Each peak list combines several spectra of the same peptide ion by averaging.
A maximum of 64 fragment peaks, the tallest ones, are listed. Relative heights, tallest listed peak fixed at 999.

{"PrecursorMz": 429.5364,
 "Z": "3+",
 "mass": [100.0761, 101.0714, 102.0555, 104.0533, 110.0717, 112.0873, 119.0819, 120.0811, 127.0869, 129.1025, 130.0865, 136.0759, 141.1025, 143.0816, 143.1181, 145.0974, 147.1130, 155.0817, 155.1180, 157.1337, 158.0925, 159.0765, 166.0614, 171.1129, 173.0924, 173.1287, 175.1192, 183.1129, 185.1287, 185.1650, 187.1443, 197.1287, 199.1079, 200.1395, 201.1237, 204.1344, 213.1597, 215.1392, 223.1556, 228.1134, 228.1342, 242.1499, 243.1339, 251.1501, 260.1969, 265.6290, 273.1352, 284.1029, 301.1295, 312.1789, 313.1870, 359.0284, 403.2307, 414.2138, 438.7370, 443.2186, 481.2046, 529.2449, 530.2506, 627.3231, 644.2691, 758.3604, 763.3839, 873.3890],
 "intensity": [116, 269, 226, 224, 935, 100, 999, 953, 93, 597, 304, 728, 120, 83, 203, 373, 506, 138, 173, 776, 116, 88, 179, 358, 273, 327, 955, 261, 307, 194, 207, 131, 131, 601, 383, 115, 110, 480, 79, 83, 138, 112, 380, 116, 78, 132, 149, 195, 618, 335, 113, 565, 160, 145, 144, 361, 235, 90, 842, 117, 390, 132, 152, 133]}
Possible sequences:
  YHLDDISMHR - 99%
Elemental formula: C55H83N17O17S | Explained intensity: 35% | Protein: Sensor protein RstB (rstB, P18392) | Location: 85-94
Fragment ions: y_1 175.1192 | immonium H 110.0717 | y_4 530.2506 | immonium Y 136.0759 | b_2 301.1295 | b_5 644.2691 | y_3 443.2186 | y_2 312.1789 | internal HLDD 481.2046 | immonium M 104.0533 | a_2 273.1352 | b_3 414.2138 | y_7 873.3890 | y_4(2+) 265.6290 | y_6 758.3604 | y_1-NH3 158.0925 | y_2 iso1 313.1870 | immonium R-NH3 112.0873 | b_4 529.2449

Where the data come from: Sampled organism(s): Escherichia coli. The fragments were produced by HCD.